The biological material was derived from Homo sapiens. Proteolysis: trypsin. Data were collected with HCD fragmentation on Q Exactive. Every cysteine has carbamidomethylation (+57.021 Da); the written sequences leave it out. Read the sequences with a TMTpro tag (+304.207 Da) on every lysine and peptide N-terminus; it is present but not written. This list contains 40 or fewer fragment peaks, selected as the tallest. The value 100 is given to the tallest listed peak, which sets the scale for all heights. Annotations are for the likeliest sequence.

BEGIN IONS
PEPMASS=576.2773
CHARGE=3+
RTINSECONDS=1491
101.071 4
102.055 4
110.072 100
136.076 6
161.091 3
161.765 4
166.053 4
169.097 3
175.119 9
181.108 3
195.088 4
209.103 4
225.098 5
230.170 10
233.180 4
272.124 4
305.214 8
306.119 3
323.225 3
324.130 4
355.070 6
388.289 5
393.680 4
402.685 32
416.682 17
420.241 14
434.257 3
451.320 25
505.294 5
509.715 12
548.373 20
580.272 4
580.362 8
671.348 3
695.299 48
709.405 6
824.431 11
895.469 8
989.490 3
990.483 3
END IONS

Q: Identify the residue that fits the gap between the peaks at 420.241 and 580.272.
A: The interval measures 160.031 and matches cysteine (C) with carbamidomethylation, residue mass 160.031.

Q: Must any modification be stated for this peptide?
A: Yes, it is modified: deamidation on Q8.

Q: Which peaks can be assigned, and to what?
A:
102.055 E immonium
110.072 H immonium
181.108 HA-CO internal
209.103 HA internal
305.214 intact tag
324.130 DHA internal
416.682 b4^2+
420.241 b1
451.320 y1
509.715 b6^2+
580.272 b2
580.362 y2
695.299 b3
709.405 y3
824.431 y4
895.469 y5

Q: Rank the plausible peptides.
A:
1) DCDHADEQ[+0.9840]K (prob. 99%)

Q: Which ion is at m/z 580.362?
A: You are looking at y2 at m/z 580.362, which corresponds to the last 2 residues (QK), charge 1+.